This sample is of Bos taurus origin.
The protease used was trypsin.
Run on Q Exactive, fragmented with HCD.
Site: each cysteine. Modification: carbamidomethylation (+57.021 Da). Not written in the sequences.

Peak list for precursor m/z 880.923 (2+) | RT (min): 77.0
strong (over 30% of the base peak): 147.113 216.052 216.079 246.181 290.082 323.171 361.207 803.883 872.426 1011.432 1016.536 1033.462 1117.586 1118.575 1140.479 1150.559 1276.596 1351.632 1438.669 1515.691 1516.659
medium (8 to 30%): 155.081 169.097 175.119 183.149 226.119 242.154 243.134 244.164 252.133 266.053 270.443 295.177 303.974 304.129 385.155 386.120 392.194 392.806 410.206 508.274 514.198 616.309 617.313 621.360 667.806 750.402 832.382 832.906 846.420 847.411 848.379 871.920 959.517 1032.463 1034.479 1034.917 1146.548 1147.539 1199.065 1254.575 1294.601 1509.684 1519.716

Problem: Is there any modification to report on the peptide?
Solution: Nope.

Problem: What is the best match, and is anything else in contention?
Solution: PGPASGGSGEVDELFDVK
Confidence: 99%
Alternative assignments: nothing close

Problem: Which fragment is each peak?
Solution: y1+ 147.113, b2+ 155.081, internal-PA 169.097, internal-GPA 226.119, internal-EL 243.134, y2+ 246.181, b3+ 252.133, a4+ 295.177, b4+ 323.171, y3+ 361.207, b5-H2O+ 392.194, b5+ 410.206, y4+ 508.274, y5+ 621.360, y13-NH3++ 667.806, y6+ 750.402, y16++ 803.883, y7-H2O+ 847.411, prec-H2O++ 871.920, b12+ 1011.432, b13+ 1140.479, y10+ 1150.559, y12-H2O+ 1276.596, y12+ 1294.601, y13+ 1351.632, y14+ 1438.669

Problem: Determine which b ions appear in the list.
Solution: b2, b3, b4, b5, b12 and b13.